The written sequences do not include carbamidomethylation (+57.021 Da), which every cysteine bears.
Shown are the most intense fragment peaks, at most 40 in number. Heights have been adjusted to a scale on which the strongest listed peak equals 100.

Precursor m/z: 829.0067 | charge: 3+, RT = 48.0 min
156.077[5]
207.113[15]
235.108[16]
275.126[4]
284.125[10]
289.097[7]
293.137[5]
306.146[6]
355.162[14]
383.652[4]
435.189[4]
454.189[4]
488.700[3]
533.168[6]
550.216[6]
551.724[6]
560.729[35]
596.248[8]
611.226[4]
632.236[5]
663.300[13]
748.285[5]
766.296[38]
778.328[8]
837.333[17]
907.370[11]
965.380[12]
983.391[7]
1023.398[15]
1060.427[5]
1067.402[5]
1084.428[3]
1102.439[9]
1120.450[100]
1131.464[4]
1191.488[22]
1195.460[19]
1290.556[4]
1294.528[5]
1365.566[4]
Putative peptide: YAAEDIDECQVAPGEAPTCDHH, probability 0.99
PTMs: only the fixed ones
Calculated mass: 2483.9958 Da
Cleavages seen: 16 of 21
Protein: Mannan-binding lectin serine protease 2 (MASP2, O00187)
Observed mass: 2483.998 Da
Assigned peaks: 156.077 y1, 207.113 a2, 235.108 b2, 275.126 y2-H2O, 284.125 internal PGE, 289.097 internal CQ, 293.137 y2, 306.146 b3, 355.162 internal APGE, 383.652 y6²⁺, 435.189 b4, 533.168 internal DECQ, 550.216 b5, 551.724 y10-H2O²⁺, 560.729 y10²⁺, 596.248 y11²⁺, 611.226 internal PTCDH, 663.300 b6, 748.285 y6-H2O, 766.296 y6, 778.328 b7, 837.333 y7, 907.370 b8, 1023.398 y9, 1067.402 b9, 1102.439 y10-H2O, 1120.450 y10, 1191.488 y11, 1195.460 b10, 1290.556 y12, 1294.528 b11, 1365.566 b12

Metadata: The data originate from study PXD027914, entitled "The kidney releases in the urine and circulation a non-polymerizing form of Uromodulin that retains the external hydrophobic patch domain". Taxonomy: Homo sapiens. Recorded for this sample: method: Orbitrap Fusion Lumos, chymotrypsin digest, EThcD. Protein cleavage by chymotrypsin. How were the ions fragmented? By HCD.